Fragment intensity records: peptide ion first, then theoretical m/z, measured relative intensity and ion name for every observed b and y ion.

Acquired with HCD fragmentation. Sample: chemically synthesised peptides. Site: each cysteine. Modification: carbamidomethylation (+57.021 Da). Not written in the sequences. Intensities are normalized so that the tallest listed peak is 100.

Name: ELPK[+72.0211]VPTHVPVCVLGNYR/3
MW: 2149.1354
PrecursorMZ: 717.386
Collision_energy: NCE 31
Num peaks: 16
175.119 100 y1
243.134 47 b2
338.182 16 y2
340.187 14 b3
509.247 55 y4
537.303 2 b9++
588.813 33 y10++
622.331 69 y5
639.371 6 b5
707.867 4 y12++
721.399 41 y6
764.913 4 b13++
881.430 7 y7
980.498 3 y8
1073.599 6 b9
1077.551 2 y9

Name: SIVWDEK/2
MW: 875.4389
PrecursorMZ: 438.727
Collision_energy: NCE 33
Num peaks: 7
147.113 67 y1
201.123 71 b2
276.155 64 y2
300.192 4 b3
391.182 64 y3
577.262 77 y4
676.330 100 y5

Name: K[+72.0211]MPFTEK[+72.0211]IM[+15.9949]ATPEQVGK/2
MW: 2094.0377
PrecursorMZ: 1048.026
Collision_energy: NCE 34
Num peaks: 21
147.113 9 y1
204.134 31 y2
303.203 19 y3
332.164 24 b2
429.217 7 b3
431.261 17 y4
560.304 2 y5
576.285 3 b4
657.357 100 y6
677.333 4 b5
758.404 24 y7
806.375 3 b6
829.441 20 y8
882.448 8 y15++
976.477 30 y9
1006.491 10 b7
1089.561 20 y10
1289.677 12 y11
1418.720 6 y12
1519.767 9 y13
1763.888 9 y15

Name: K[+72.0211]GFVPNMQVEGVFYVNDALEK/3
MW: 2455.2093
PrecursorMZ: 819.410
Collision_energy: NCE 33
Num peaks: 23
147.113 39 y1
258.145 37 b2
276.155 18 y2
389.239 20 y3
405.213 100 b3
423.713 20 b7++
460.277 22 y4
504.282 88 b4
537.276 14 b9++
575.304 17 y5
689.346 50 y6
715.377 65 b6
788.415 78 y7
846.418 24 b7
951.478 70 y8
974.476 37 b8
1073.545 9 b9
1098.547 79 y9
1254.636 38 y11
1259.609 21 b11
1358.677 9 b12
1383.679 31 y12
1482.747 11 y13

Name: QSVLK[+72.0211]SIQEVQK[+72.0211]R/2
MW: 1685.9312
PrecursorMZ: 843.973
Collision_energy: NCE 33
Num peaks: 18
175.119 16 y1
216.098 13 b2
315.166 25 b3
358.203 5 b6++
375.235 8 y2
428.250 8 b4
503.294 13 y3
602.362 15 y4
628.366 2 b5
630.351 1 y9++
731.405 17 y5
859.463 34 y6
972.547 26 y7
1059.579 100 y8
1259.695 47 y9
1372.779 34 y10
1471.848 9 y11
1558.880 1 y12

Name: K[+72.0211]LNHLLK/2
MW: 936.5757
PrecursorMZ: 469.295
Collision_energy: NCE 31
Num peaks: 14
147.113 100 y1
260.197 32 y2
312.695 2 y5++
314.207 36 b2
339.700 13 b5++
373.281 10 y3
396.242 4 b6++
428.250 8 b3
510.340 14 y4
565.309 43 b4
624.383 40 y5
678.393 47 b5
737.467 31 y6
791.477 22 b6

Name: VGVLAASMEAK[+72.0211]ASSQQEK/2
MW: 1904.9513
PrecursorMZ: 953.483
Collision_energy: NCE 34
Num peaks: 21
147.113 18 y1
157.097 27 b2
256.166 100 b3
276.155 12 y2
369.250 10 b4
404.214 17 y3
440.287 14 b5
511.324 7 b6
532.273 16 y4
619.305 56 y5
706.337 77 y6
777.374 93 y7
858.439 6 b9
929.476 6 b10
977.490 46 y8
1048.527 54 y9
1177.570 45 y10
1308.610 31 y11
1395.642 48 y12
1466.679 41 y13
1537.716 20 y14

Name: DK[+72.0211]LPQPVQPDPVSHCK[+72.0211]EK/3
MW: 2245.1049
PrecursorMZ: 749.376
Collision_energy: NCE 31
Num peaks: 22
147.113 13 y1
263.647 1 b4++
276.155 2 y2
316.150 100 b2
318.655 1 y4++
327.676 1 b5++
429.234 37 b3
476.271 3 y3
526.287 2 b4
538.293 1 b9++
634.801 1 y10++
644.333 1 b11++
654.346 2 b5
737.383 1 b13++
748.364 1 y12++
850.467 1 b7
860.920 1 y14++
959.461 1 y7
985.986 2 b16++
1056.514 1 y8
1066.046 1 y17++
1190.605 1 b10

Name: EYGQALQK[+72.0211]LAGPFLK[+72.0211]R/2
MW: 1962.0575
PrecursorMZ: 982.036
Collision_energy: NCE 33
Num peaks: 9
175.119 100 y1
732.440 21 y5
789.462 73 y6
790.373 18 b7
860.499 94 y7
973.583 55 y8
1173.699 60 y9
1301.758 73 y10
1414.842 56 y11

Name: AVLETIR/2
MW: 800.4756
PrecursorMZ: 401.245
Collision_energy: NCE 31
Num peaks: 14
171.113 34 b2
175.119 11 y1
259.650 1 y4++
284.197 3 b3
288.203 3 y2
316.192 4 y5++
365.727 1 y6++
389.251 28 y3
413.239 1 b4
514.287 1 b5
518.293 38 y4
627.371 1 b6
631.377 100 y5
730.446 3 y6

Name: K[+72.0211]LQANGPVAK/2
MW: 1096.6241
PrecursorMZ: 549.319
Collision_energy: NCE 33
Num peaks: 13
147.113 32 y1
218.150 30 y2
314.207 39 b2
414.271 21 y4
442.266 23 b3
471.293 32 y5
513.303 4 b4
585.336 33 y6
656.373 65 y7
684.367 8 b6
784.431 100 y8
880.489 7 b8
897.515 52 y9

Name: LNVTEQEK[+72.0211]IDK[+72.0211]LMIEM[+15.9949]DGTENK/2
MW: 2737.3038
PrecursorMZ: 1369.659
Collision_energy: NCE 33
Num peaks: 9
228.134 100 b2
261.156 29 y2
428.250 31 b4
548.267 68 y5
663.294 32 y6
810.330 38 y7
814.394 30 b7
939.372 68 y8
1183.497 77 y10